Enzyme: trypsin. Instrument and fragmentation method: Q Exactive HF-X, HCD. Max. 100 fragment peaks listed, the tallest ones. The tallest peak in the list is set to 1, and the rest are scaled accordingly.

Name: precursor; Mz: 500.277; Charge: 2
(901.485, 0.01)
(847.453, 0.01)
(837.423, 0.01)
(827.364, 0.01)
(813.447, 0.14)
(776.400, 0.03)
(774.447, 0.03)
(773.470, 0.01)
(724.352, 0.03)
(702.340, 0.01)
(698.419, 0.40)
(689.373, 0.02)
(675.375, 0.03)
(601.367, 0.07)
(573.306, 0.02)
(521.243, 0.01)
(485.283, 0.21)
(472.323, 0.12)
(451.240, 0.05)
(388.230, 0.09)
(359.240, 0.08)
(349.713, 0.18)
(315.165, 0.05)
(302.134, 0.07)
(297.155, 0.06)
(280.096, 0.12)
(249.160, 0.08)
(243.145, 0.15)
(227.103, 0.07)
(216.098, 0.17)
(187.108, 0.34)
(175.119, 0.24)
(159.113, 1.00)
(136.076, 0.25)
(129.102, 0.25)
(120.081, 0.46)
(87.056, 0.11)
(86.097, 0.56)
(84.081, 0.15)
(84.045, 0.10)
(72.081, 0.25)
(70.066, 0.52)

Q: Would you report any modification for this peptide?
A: No, nothing to report.

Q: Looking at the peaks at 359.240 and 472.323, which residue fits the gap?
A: gap=113.083; residue=leucine or isoleucine (L/I); residue mass=113.084

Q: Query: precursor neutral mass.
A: It comes to 998.539 Da, via (m/z − 1.00728) × 2.

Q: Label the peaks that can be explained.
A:
y1 +R	175.119
y3 +IA	359.240
y4 +I	472.323
y5 +E	601.367
y6 +P	698.419
y6^2	349.713
y7 +D	813.447
b2 +SV	187.108
b3 +D	302.134
a2	159.113
int PE	227.103
Imm-P	70.066
Imm-V	72.081
Imm-E-H2O	84.045
Imm-L/I	86.097

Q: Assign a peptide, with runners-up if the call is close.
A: SVDPEIIAR [high, 99%]

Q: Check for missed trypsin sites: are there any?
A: No.

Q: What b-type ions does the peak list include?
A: b2 and b3.

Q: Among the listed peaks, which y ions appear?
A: y1, y3, y4, y5, y6 and y7.

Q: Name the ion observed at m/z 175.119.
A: You are looking at y1 at m/z 175.119, which corresponds to the last residue (R), charge 1+.